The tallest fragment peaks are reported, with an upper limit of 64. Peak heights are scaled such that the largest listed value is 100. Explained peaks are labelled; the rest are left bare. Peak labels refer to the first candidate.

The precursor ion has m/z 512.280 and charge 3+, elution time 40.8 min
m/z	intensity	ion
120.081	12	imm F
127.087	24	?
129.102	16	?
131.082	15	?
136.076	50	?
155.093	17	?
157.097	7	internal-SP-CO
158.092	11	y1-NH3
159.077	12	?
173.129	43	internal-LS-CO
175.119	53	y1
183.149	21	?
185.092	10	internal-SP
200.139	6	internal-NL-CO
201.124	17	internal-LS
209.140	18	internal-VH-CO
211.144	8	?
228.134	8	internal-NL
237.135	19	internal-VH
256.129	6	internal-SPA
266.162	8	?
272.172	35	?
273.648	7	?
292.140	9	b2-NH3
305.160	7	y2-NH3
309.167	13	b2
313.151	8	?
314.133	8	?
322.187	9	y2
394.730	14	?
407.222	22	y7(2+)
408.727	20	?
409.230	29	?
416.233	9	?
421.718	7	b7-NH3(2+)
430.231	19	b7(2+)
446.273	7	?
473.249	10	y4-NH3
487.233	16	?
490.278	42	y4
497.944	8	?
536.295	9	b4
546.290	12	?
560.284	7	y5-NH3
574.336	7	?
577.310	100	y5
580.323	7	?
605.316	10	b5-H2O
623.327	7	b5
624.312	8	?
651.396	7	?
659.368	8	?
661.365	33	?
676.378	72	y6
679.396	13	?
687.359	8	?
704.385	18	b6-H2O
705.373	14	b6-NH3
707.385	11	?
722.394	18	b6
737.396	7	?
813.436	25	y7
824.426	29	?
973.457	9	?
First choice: HK[+43.0058]NLSVHVSPAFR (0.85)
Modified residues: carbamylation on K2 | Calculated monoisotopic mass: 1533.8164 Da | Share of listed intensity explained: 56% | Cleavages seen: 9 of 12 | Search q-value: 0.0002 | Protein: Small ribosomal subunit protein uS17 (PTSG_11681, F2TY99) | Precursor neutral mass: 1533.818 Da | Residues the ladder does not order: H1-K2, N3-L4, P10-A11

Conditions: The peptides result from digestion with trypsin.